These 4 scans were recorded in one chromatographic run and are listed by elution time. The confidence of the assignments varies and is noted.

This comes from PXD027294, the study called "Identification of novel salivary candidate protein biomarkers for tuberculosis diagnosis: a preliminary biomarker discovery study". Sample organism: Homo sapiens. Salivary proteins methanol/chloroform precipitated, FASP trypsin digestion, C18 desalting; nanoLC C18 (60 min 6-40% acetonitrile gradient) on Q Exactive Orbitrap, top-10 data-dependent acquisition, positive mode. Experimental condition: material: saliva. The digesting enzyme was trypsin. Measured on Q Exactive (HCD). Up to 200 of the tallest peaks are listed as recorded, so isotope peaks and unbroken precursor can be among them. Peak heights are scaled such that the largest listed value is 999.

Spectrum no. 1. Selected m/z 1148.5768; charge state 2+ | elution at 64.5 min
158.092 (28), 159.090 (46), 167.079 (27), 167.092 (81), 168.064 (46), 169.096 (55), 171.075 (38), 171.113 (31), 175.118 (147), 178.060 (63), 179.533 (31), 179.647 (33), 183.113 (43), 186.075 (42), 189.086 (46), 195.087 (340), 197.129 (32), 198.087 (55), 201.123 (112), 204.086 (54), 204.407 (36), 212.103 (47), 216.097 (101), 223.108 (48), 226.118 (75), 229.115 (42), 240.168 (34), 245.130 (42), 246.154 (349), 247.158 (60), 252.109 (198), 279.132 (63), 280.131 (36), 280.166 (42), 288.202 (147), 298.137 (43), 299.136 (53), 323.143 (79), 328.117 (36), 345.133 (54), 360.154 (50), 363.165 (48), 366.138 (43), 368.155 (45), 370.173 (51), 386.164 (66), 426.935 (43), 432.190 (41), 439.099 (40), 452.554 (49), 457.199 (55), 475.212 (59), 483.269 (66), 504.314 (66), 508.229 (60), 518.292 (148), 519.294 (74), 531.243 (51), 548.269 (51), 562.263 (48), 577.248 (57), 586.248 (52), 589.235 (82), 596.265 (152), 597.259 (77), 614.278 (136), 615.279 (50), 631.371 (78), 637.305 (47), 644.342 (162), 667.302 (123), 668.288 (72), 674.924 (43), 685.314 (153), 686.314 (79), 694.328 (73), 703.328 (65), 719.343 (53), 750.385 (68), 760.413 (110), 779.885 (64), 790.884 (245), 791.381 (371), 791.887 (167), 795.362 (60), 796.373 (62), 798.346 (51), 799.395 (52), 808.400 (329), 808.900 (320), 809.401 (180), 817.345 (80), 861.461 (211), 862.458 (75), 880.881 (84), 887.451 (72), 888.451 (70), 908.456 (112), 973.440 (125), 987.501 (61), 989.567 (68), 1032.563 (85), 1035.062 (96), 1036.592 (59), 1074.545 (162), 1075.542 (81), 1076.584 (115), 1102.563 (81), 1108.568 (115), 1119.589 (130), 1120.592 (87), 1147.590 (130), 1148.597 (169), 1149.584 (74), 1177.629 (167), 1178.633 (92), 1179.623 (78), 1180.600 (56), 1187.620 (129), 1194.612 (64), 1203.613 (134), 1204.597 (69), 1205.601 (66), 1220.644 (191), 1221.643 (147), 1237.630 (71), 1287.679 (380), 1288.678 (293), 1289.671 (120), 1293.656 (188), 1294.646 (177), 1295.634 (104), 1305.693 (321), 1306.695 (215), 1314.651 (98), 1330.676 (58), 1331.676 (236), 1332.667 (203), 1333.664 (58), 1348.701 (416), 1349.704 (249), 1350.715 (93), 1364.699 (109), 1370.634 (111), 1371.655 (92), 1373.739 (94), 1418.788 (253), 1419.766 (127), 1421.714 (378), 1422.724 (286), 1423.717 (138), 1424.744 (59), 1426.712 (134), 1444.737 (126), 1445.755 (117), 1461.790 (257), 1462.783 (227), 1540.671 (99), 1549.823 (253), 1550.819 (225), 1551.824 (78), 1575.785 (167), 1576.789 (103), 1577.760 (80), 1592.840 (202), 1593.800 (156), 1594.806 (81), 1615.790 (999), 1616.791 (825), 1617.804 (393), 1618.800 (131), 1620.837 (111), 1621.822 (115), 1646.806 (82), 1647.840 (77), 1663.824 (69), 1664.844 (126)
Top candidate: unidentified

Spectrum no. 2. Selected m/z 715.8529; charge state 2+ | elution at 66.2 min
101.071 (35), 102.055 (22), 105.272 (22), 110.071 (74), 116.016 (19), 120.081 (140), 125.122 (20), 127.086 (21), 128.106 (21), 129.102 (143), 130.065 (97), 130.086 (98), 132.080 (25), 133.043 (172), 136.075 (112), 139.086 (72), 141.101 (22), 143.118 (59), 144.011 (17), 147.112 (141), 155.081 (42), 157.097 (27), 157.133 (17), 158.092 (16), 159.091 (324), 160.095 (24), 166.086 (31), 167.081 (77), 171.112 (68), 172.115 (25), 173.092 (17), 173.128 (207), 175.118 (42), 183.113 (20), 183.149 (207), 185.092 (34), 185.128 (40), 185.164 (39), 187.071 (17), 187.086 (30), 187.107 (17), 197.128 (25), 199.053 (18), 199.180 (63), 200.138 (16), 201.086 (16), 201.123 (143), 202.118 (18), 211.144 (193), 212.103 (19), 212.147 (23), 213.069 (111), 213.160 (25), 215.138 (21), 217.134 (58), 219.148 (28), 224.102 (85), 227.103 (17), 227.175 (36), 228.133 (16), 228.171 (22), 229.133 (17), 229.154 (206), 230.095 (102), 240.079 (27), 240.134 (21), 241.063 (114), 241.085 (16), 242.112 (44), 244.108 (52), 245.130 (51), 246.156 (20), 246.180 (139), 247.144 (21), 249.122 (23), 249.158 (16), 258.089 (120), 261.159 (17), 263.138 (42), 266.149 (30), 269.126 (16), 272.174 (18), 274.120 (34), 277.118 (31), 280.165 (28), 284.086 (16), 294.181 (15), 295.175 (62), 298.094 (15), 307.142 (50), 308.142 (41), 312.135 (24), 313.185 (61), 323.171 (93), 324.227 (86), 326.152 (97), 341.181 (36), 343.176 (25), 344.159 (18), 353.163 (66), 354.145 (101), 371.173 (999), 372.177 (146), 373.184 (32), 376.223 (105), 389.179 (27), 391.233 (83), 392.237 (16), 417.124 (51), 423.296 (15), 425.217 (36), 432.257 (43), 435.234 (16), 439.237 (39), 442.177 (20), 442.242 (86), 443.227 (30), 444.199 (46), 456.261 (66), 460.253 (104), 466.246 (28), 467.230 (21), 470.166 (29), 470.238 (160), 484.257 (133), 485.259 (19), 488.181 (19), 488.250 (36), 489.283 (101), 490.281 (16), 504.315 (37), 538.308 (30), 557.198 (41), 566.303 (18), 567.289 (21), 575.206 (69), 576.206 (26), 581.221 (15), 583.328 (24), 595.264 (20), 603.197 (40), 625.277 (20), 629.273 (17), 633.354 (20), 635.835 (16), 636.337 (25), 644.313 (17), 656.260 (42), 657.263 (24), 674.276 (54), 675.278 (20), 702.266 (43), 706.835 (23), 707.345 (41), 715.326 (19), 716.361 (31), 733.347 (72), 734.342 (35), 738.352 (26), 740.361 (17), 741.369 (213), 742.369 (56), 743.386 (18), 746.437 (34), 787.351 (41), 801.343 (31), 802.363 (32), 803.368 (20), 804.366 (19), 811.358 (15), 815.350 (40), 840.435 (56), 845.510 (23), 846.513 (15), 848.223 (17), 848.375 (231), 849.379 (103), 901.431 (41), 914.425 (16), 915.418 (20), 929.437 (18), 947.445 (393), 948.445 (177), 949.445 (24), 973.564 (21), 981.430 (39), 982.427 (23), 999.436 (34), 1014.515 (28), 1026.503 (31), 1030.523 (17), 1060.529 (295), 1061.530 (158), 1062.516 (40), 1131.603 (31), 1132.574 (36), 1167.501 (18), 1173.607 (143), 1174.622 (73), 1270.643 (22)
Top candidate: C(cam)PLLVDS(fo)EGWVK - probable
Precursor error: +0.1 ppm
Fragment ions: 102.055 = imm(E), 129.102 = y1-H2O+, 130.086 = y1-NH3+, 133.043 = a1+, 147.112 = y1+, 159.091 = imm(W), 160.095 = imm(W) iso1, 183.149 = internal PL-CO, 185.164 = internal LV-CO, 187.071 = internal EG, 199.180 = internal LL-CO, 211.144 = internal PL, 212.147 = internal PL iso1, 213.160 = internal LV, 227.175 = internal LL, 228.171 = y2-H2O+, 229.154 = y2-NH3+, 230.095 = a2+, 240.079 = b2-H2O+, 244.108 = internal GW, 246.180 = y2+, 258.089 = b2+, 324.227 = internal PLL, 343.176 = a3+, 353.163 = b3-H2O+, 371.173 = b3+, 372.177 = b3+ iso1, 373.184 = b3+ iso2, 417.124 = internal DS(fo)EG, 423.296 = internal PLLV, 432.257 = y3+, 456.261 = a4+, 466.246 = b4-H2O+, 484.257 = b4+, 485.259 = b4+ iso1, 489.283 = y4+, 583.328 = b5+, 635.835 = y11++, 636.337 = y11++ iso1, 733.347 = y6+, 848.375 = y7+, 849.379 = y7+ iso1, 929.437 = y8-H2O+, 947.445 = y8+, 948.445 = y8+ iso1, 949.445 = y8+ iso2, 981.430 = b9-H2O+, 982.427 = b9-H2O+ iso1, 999.436 = b9+, 1060.529 = y9+, 1061.530 = y9+ iso1, 1167.501 = b10-H2O+, 1173.607 = y10+

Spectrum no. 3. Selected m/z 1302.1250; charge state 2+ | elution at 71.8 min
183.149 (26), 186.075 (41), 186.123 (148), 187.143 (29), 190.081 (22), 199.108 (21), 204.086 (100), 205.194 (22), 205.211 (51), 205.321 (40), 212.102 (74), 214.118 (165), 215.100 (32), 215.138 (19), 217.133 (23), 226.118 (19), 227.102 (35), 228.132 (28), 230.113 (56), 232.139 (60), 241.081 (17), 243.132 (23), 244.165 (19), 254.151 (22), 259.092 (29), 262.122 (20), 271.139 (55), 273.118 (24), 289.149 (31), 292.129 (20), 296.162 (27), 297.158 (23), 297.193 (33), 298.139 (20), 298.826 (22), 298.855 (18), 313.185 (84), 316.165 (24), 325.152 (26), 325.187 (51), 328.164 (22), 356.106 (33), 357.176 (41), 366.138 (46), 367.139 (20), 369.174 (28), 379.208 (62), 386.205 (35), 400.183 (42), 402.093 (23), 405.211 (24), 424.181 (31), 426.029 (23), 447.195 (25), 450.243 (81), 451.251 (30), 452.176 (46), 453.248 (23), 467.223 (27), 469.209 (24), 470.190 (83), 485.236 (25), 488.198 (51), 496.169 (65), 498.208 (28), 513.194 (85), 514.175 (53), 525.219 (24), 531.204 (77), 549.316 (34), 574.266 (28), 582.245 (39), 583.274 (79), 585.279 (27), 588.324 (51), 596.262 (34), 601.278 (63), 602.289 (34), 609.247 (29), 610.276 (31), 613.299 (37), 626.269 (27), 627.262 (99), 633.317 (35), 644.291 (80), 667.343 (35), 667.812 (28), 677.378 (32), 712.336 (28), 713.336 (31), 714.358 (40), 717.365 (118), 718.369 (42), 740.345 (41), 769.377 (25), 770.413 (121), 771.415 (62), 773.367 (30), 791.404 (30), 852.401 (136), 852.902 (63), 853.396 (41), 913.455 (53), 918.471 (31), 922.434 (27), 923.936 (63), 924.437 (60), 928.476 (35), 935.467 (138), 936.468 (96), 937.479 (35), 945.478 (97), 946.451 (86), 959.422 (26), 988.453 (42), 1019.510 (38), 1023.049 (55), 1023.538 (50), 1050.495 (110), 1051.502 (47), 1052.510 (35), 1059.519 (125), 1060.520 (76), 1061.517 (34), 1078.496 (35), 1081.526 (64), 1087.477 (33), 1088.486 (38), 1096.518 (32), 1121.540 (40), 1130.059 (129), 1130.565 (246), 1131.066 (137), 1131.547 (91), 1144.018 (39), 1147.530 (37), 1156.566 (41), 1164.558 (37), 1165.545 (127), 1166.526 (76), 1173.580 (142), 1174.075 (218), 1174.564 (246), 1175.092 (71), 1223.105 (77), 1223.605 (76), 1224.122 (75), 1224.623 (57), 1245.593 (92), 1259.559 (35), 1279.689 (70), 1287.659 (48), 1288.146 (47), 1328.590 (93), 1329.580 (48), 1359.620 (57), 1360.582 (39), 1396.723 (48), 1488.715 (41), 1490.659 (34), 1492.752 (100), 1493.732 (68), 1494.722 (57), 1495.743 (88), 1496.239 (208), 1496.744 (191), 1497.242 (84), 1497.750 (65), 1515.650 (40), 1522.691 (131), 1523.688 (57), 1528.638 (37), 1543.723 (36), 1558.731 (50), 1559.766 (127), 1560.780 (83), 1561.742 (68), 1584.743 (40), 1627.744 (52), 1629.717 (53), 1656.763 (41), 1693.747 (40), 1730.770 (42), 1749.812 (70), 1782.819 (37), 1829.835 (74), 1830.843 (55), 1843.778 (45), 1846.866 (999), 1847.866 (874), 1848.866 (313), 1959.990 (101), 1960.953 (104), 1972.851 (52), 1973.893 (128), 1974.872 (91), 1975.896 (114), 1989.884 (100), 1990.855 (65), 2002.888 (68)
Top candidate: EEDRIIPGGIYNADLNDEWVQR selected as M+1 - probable
Fragment ions: 212.102 = internal PGG, 228.132 = internal GGI, 241.081 = b2-H2O+, 259.092 = b2+, 325.187 = internal IPGG, 356.106 = b3-H2O+, 513.194 = b4-NH3+, 588.324 = y4+, 602.289 = internal PGGIYN, 626.269 = b5-NH3+, 717.365 = y5+, 718.369 = y5+ iso1, 923.936 = y16++, 924.437 = y16++ iso1, 1059.519 = y8+, 1060.520 = y8+ iso1, 1061.517 = y8+ iso2, 1245.593 = y10+, 1359.620 = y11+, 1522.691 = y12+, 1523.688 = y12+ iso1, 1543.723 = b14+, 1749.812 = y15+, 1829.835 = y16-NH3+, 1830.843 = y16-NH3+ iso1, 1846.866 = y16+, 1847.866 = y16+ iso1, 1848.866 = y16+ iso2

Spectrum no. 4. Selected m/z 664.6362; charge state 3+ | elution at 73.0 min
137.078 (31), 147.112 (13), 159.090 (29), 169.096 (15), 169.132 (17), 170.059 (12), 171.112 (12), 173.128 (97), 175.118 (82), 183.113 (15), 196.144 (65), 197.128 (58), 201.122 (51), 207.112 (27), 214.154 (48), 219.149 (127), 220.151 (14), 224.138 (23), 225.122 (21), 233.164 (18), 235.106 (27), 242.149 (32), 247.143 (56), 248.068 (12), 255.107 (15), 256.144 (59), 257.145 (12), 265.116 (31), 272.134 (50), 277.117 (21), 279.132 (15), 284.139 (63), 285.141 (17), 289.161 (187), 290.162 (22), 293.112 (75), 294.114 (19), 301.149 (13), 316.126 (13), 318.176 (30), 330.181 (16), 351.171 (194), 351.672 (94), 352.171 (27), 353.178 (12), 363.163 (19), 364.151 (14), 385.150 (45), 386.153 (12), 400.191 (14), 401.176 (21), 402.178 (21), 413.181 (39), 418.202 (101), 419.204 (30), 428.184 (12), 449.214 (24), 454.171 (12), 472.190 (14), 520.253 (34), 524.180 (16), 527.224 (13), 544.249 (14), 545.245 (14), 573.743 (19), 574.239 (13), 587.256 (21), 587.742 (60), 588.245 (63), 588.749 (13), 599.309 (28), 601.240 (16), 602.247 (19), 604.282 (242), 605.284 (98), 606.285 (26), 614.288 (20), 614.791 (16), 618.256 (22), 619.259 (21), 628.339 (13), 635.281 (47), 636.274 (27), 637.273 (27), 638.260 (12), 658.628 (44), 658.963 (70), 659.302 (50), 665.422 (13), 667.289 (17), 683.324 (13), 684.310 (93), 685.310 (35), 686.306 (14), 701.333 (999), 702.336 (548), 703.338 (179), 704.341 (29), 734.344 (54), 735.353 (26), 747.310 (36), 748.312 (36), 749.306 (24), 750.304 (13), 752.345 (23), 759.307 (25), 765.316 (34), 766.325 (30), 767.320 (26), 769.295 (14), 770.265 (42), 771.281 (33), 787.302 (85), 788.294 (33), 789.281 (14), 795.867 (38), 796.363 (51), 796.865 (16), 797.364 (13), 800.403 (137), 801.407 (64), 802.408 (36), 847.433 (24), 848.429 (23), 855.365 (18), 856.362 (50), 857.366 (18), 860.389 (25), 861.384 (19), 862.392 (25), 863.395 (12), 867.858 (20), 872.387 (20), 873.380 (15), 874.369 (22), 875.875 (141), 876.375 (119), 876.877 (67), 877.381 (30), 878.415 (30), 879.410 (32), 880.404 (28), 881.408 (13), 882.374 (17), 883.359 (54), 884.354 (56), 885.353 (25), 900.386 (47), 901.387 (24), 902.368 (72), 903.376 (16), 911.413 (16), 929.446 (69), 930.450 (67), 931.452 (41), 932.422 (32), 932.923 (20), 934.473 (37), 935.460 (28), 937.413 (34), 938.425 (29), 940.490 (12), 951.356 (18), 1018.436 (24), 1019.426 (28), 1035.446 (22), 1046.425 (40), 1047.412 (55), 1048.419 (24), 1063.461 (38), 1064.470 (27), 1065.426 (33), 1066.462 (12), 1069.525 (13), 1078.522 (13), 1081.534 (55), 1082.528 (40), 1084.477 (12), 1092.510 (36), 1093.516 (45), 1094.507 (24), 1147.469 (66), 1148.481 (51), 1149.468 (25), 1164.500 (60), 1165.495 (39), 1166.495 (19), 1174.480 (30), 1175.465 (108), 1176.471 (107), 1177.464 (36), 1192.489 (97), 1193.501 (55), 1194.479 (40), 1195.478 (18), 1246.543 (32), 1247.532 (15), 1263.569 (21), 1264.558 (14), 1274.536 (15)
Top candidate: QLC(cam)SFEIYEVPWENR with a sodium ion in place of a proton (+21.982 Da); the site is not settled - probable
Fragment ions: 159.090 = imm(W), 169.132 = internal VP-CO, 175.118 = y1+, 197.128 = internal VP, 207.112 = internal SF-CO, 214.154 = a2+, 224.138 = b2-H2O+, 225.122 = b2-NH3+, 235.106 = internal SF, 242.149 = b2+, 248.068 = internal C(cam)S, 256.144 = internal PW-CO, 257.145 = internal PW-CO iso1, 265.116 = internal E(na)I, 272.134 = y2-NH3+, 284.139 = internal PW, 285.141 = internal PW iso1, 289.161 = y2+, 290.162 = y2+ iso1, 293.112 = internal YE, 294.114 = internal YE iso1, 316.126 = internal WE, 351.171 = y5++, 351.672 = y5++ iso1, 352.171 = y5++ iso2, 385.150 = b3-NH3+, 386.153 = b3-NH3+ iso1, 400.191 = y3-H2O+, 401.176 = y3-NH3+, 402.178 = b3+, 413.181 = internal PWE, 418.202 = y3+, 419.204 = y3+ iso1, 472.190 = b4-NH3+, 527.224 = internal PWEN, 587.256 = y4-NH3+, 604.282 = y4+, 605.284 = y4+ iso1, 606.285 = y4+ iso2, 636.274 = b5+, 658.628 = p-H2O+++, 658.963 = p-NH3+++, 659.302 = p-NH3+++ iso1, 683.324 = y5-H2O+, 684.310 = y5-NH3+, 685.310 = y5-NH3+ iso1, 701.333 = y5+, 702.336 = y5+ iso1, 703.338 = y5+ iso2, 704.341 = y5+ iso3, 752.345 = y11++, 759.307 = a6+, 769.295 = b6-H2O+, 787.302 = b6+, 795.867 = y12++, 796.363 = y12++ iso1, 796.865 = y12++ iso2, 797.364 = y12++ iso3, 800.403 = y6+, 801.407 = y6+ iso1, 802.408 = y6+ iso2, 872.387 = a7+, 875.875 = y13++, 876.375 = y13++ iso1, 876.877 = y13++ iso2, 877.381 = y13++ iso3, 882.374 = b7-H2O+, 883.359 = b7-NH3+, 884.354 = b7-NH3+ iso1, 885.353 = b7-NH3+ iso2, 900.386 = b7+, 901.387 = b7+ iso1, 929.446 = y7+, 930.450 = y7+ iso1, 931.452 = y7+ iso2, 932.422 = y14++, 932.923 = y14++ iso1, 1046.425 = b8-NH3+, 1092.510 = y8+, 1093.516 = y8+ iso1, 1164.500 = a9+, 1165.495 = a9+ iso1, 1166.495 = a9+ iso2, 1174.480 = b9-H2O+, 1175.465 = b9-NH3+, 1176.471 = b9-NH3+ iso1, 1192.489 = b9+, 1193.501 = b9+ iso1, 1274.536 = b10-NH3+